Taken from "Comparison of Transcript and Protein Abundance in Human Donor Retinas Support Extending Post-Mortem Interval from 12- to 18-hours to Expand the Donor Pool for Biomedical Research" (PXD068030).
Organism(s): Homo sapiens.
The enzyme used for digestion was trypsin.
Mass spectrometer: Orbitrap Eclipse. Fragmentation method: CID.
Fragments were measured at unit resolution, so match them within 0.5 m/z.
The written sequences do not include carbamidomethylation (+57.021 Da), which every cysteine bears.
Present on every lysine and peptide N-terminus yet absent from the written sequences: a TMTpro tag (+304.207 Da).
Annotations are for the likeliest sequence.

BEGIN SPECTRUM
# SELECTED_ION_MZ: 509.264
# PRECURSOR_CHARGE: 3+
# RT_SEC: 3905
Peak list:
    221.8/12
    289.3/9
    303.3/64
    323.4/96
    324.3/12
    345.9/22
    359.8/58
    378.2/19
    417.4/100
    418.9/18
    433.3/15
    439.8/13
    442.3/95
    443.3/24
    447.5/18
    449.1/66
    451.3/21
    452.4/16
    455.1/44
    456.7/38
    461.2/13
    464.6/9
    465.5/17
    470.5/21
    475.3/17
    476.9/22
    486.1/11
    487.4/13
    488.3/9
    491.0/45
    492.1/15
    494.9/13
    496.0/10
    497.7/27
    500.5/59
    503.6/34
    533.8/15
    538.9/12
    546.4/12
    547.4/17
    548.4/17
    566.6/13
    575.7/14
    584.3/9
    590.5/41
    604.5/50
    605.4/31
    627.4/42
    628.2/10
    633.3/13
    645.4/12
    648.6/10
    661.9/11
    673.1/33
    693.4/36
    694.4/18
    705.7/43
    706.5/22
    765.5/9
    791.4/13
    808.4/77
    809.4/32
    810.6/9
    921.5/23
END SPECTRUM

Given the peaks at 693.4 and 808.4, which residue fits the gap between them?
Peak-to-peak difference 115.0; matches aspartate (D), residue mass 115.0.

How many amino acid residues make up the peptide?
9 amino acid residues.

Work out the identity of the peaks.
433.3: y3+ +NHY
546.4: y4+ +I
693.4: y5+ +F
808.4: y6+ +D
921.5: y7+ +L
442.3: b1+ +H
221.8: b1++
303.3: b2++ +Y
359.8: b3++ +L
417.4: b4++ +D
491.0: b5++ +F
547.4: b6++ +I
604.5: b7++ +N
673.1: b8++ +H
449.1: b8+++
791.4: y6-NH3+
503.6: p-H2O+++
443.3: b1+ isotope
694.4: y5+ isotope
809.4: y6+ isotope

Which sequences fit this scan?
1. HYLDFINHY - high, 99%